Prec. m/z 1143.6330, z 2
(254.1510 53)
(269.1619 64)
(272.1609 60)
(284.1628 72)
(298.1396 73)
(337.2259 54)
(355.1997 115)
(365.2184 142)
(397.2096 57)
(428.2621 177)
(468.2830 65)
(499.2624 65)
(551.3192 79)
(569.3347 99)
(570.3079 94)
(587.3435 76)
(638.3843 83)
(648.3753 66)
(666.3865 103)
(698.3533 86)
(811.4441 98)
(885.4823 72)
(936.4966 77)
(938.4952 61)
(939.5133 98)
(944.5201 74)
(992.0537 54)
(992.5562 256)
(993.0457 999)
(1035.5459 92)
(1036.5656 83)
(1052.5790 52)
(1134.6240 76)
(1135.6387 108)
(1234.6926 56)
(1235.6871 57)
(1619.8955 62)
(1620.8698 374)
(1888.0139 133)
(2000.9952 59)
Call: TSLPPGLPTQELLQIQASQEK[+8.0142] (very high)
Modified residues: a heavy SILAC label on K21
Elemental formula: C94[13C]6H168N24[15N]2O34
Precursor error: +6.8 ppm
Intensity explained: 62%
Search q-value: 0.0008
From protein: HAUS augmin-like complex subunit 5 (HAUS5, O94927)
Neutral mass: 2285.251 Da
Order not shown by the fragments: T1-L3, P5-L7, P8-Q10, E11-L12, S18-K21
Interpreted peaks: b3-H2O+ at 284.1628, int(LPPG) at 365.2184, y4+ at 499.2624, y5+ at 570.3079, b7-H2O+ at 648.3753, b7+ at 666.3865, y6+ at 698.3533, y7+ at 811.4441, y8+ at 939.5133, y17++ at 944.5201, b10+ at 992.5562, y18++ at 993.0457, y9-NH3+ at 1035.5459, y9+ at 1052.5790, p-H2O++ at 1134.6240, y14+ at 1620.8698, y17+ at 1888.0139

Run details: Sample organism: Homo sapiens. Sample conditions: strain: HAP1; material: cells; dose: 5 µM; time: 4 hours; extract: diGly (ubiquitin remnant) peptide enrichment. Protein digestion was performed with trypsin. Fragmentation: HCD; instrument: Q Exactive Plus.